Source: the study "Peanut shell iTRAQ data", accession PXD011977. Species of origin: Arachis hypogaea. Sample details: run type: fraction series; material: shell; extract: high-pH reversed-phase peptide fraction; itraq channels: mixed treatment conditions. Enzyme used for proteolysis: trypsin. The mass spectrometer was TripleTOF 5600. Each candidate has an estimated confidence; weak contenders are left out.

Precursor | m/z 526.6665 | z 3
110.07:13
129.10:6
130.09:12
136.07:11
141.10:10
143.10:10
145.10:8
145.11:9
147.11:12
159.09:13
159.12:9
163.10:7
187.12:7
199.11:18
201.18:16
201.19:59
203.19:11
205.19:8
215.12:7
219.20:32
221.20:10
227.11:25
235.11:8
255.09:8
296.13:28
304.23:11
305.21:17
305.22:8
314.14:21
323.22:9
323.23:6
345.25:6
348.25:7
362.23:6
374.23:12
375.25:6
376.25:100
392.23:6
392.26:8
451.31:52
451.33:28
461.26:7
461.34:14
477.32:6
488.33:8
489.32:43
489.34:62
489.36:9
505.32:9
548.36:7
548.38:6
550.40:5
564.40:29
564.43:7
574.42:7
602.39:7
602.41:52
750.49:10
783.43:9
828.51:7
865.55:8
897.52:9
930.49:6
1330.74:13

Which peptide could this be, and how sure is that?
[iTRAQ8plex]-AIIPESVLK[iTRAQ8plex]
Chance of being right: 99%

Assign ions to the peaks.
305.21 (tag ion); 348.25 (a1); 376.25 (b1); 451.31 (y1); 461.34 (a2); 489.34 (b2); 564.40 (y2); 574.42 (a3); 602.41 (b3); 750.49 (y4); 828.51 (b5); 897.52 (b6-H2O)

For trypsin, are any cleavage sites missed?
Missed sites: 0.

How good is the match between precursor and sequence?
Theory gives m/z 526.6744; the error is then -15.0 ppm.

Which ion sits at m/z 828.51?
The ion observed at m/z 828.51 is b5. It represents the first 5 residues (AIIPE), charge 1+.

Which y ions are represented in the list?
y1, y2 and y4.